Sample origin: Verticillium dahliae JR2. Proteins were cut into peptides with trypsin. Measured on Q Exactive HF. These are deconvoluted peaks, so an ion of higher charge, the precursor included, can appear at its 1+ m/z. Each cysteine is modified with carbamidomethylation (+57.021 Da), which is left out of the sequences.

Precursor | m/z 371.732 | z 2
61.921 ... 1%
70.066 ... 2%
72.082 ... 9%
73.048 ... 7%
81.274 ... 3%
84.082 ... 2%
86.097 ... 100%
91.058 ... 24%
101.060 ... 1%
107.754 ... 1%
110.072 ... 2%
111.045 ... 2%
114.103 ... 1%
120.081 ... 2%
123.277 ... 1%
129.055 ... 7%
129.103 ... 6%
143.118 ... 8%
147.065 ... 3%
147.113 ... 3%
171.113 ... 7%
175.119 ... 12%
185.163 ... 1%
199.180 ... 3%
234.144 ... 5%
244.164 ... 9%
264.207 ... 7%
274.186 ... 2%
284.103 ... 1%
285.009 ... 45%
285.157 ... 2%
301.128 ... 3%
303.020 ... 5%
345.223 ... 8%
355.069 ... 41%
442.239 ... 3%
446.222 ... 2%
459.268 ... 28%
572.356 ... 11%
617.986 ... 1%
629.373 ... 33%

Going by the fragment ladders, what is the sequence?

Precursor neutral mass is 741.449 Da (m/z 371.732, charge state 2+).

y series | from C-terminus | start H2O + H+ (19.018):
y1 175.119: +156.101 = R
y2 274.186: +99.067 = V
y3 345.223: +71.037 = A
y4 459.268: +114.045 = N
y5 572.356: +113.088 = L/I
y6 629.373: +57.017 = G
From: last y ion; to: whole peptide (MH+); difference: 113.08 = L/I

The peptide that matches is LGINAVR, with a calculated mass of 741.450 Da. Caveat: nothing in these steps tells L from I.

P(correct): 99%
Labelled peaks: 86.097 -> imm L/I | 629.373 -> y_6 | 459.268 -> y_4 | 175.119 -> y_1 | 572.356 -> y_5 | 72.082 -> imm V | 143.118 -> a_2 | 345.223 -> y_3 | 171.113 -> b_2 | 442.239 -> y_4-NH3 | 274.186 -> y_2 | 285.157 -> int GIN